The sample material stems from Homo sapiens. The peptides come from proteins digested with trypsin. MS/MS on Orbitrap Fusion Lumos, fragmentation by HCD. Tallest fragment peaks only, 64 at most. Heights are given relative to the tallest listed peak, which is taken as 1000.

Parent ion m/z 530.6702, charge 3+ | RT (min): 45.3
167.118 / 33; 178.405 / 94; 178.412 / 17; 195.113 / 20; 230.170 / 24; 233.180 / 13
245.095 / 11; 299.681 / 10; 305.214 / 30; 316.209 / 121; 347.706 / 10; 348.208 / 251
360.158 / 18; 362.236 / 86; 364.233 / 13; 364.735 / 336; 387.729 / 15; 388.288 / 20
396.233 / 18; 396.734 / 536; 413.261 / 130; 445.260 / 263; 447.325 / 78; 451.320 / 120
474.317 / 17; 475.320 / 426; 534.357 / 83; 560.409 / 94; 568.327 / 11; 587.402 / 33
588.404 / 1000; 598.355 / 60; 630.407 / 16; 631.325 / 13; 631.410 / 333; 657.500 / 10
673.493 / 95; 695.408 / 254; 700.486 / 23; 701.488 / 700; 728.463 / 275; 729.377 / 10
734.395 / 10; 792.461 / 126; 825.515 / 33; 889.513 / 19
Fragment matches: 451.320 y1, 598.355 y2, 299.681 y2^2, 695.408 y3, 348.208 y3^2, 792.461 y4, 396.734 y4^2, 889.513 y5, 445.260 y5^2, 362.236 b1, 475.320 b2, 588.404 b3, 701.488 b4, 534.357 y2-64, 631.410 y3-64, 316.209 y3-64^2, 728.463 y4-64, 364.735 y4-64^2, 825.515 y5-64, 413.261 y5-64^2, 447.325 a2, 560.409 a3, 673.493 a4, 167.118 PP-28 internal, 195.113 PP internal, 245.095 PM[+15.9949] internal, 305.214 tag ion
Candidate: [+304.2071]-GLLLPPPM[+15.9949]K[+304.2071] 99%
Molecular formula: C62[13C]14H130N12[15N]4O17S | Calculated mass: 1588.9872 Da | Precursor error: +1.0 ppm | Intensity explained: 93% | Bonds covered: 8 of 8 | Species: Homo sapiens | Measured neutral mass: 1588.989 Da | Order not fixed by the main ion series: none